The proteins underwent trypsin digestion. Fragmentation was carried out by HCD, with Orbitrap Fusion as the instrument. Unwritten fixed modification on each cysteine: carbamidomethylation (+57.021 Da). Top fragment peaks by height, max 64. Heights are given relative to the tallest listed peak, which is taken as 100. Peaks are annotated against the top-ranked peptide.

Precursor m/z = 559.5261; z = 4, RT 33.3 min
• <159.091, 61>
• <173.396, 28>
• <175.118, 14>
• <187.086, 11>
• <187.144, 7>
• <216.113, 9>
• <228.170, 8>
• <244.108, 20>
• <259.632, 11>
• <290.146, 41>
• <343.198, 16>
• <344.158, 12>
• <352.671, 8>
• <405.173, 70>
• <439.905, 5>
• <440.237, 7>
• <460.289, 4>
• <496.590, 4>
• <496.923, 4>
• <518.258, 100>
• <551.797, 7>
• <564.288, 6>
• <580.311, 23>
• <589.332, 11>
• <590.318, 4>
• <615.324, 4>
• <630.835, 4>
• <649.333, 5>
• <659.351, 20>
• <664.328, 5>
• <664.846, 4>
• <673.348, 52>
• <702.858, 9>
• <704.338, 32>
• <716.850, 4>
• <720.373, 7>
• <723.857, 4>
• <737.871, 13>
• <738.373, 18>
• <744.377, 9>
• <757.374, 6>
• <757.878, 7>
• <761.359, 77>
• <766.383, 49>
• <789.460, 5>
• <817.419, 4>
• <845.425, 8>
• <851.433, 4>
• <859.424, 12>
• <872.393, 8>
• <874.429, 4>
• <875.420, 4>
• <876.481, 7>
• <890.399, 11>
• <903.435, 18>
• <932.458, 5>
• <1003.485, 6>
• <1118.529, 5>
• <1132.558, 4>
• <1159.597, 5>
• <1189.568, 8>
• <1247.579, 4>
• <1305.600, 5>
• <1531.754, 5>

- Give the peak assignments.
  y1 +R (175.118) | y2 +D (290.146) | y3 +D (405.173) | y4 +I (518.258) | y4++ (259.632) | y5 +W (704.338) | y5++ (352.671) | y6 +G (761.359) | y7 +E (890.399) | b2 +VK (228.170) | b3 +D (343.198) | b7 (789.460) | b10++ +SPE (551.797) | b11 +G (1159.597) | b11++ (580.311) | b12++ +W (673.348) | b13++ +E (737.871) | b14 +G (1531.754) | b14++ (766.383) | b15++ +W (859.424) | y5-NH3++ (344.158) | y7-H2O (872.393) | b14-H2O++ (757.374) | b14-NH3++ (757.878) | internal-GW-CO (216.113) | internal-GW (244.108) | immonium W (159.091) | b13++ 13C (738.373)

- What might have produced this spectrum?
  VKDPVIHSPEGWEGWIDDR (confidence 99%)

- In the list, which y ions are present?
  y1, y2, y3, y4, y5, y6 and y7.

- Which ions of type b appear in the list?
  b2, b3, b7, b10, b11, b12, b13, b14 and b15.

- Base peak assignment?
  Identity of m/z 518.258: y4 - the last 4 residues (IDDR), charge 1+.